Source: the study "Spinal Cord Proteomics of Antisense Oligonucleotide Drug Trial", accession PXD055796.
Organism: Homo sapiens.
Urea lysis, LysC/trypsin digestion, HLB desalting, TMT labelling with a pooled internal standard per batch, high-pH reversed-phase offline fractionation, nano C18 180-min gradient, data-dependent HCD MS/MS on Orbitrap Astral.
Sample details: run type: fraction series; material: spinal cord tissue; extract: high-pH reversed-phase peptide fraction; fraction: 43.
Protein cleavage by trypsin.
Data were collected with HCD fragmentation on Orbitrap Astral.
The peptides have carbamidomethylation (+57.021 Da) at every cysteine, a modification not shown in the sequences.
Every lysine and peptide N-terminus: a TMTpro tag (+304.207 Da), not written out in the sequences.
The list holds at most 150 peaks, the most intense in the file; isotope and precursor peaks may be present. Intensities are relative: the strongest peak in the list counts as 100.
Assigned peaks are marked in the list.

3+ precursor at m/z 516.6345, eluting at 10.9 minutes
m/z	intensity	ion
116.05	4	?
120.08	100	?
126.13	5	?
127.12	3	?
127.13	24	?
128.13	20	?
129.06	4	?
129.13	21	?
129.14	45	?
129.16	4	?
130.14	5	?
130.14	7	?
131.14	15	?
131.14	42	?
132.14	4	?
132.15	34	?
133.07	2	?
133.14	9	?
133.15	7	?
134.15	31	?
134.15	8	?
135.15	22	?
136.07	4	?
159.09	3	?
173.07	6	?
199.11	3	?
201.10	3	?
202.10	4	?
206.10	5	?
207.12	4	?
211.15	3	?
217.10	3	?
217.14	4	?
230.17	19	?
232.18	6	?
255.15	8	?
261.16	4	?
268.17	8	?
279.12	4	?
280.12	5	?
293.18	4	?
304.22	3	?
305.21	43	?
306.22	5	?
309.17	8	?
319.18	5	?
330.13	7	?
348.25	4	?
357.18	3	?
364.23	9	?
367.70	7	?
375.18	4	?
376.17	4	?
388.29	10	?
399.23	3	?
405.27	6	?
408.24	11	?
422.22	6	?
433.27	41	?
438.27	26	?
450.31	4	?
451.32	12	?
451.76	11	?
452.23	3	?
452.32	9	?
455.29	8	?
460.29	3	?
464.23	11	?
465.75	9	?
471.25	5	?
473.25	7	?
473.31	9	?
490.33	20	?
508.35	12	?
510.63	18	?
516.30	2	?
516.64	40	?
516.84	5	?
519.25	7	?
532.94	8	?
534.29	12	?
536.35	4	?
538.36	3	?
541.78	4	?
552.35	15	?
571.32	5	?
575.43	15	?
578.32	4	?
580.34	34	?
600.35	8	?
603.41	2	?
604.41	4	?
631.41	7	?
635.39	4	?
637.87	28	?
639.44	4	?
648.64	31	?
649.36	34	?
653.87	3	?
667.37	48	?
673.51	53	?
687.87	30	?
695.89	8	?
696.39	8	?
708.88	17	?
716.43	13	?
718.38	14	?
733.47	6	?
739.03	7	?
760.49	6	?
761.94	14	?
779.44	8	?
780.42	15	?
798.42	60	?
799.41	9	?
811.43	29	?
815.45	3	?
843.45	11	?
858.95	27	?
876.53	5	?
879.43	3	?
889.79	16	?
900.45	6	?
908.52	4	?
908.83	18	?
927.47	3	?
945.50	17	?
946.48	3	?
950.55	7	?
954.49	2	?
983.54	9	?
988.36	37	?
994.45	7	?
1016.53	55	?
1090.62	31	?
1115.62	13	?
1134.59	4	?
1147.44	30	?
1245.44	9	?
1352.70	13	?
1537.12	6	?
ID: unidentified
Precursor neutral mass: 1546.882 Da